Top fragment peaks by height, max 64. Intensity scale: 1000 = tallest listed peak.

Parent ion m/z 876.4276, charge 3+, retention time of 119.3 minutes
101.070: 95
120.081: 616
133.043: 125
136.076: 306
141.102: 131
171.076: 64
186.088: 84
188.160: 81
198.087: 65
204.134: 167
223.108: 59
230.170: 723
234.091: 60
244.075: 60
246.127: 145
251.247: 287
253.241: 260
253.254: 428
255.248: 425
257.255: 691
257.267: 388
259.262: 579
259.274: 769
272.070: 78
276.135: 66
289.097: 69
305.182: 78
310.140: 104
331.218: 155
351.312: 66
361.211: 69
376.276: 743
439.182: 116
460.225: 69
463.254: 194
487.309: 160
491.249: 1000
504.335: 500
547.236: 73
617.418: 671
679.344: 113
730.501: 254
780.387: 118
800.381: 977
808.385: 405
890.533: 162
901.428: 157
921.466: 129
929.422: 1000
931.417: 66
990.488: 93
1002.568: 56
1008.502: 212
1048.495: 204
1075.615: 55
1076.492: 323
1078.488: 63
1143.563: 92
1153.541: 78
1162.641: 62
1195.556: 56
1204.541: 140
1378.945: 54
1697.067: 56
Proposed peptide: [+229.1629]-TC[+57.0215]PPDEFQC[+57.0215]TSGQC[+57.0215]ILQK[+229.1629] - high
Modified residues: a TMT 6/10/11-plex tag on the N-terminus, carbamidomethylation on C2, carbamidomethylation on C9, carbamidomethylation on C14 and a TMT 6/10/11-plex tag on K18
Chemical formula: C105[13C]8H181N27[15N]2O36S3
Calculated monoisotopic mass: 2626.2595 Da
Backbone bonds with an ion: 13 of 17
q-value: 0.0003
Explained peaks: 491.25: b2 | 929.42: b6 | 800.38: b5 | 376.28: y1 | 230.17: whole tag | 617.42: y3 | 120.08: immonium F | 504.34: y2 | 1076.49: b7 | 730.50: y4 | 1048.50: a7 | 463.25: a2 | 890.53: y5 | 487.31: y2-NH3 | 901.43: a6 | 331.22: b1 | 1204.54: b8 | 133.04: immonium C(cam) | 439.18: internal-PPDE | 310.14: internal-PPD | 101.07: immonium Q | 186.09: internal-GQ | 289.10: internal-QC[+57.0215] | 276.14: internal-FQ | 1162.64: y8 | 1075.62: y7

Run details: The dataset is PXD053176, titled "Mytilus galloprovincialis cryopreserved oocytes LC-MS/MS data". Organism: Mytilus galloprovincialis. The digestion used trypsin. The instrument was LTQ Orbitrap Elite.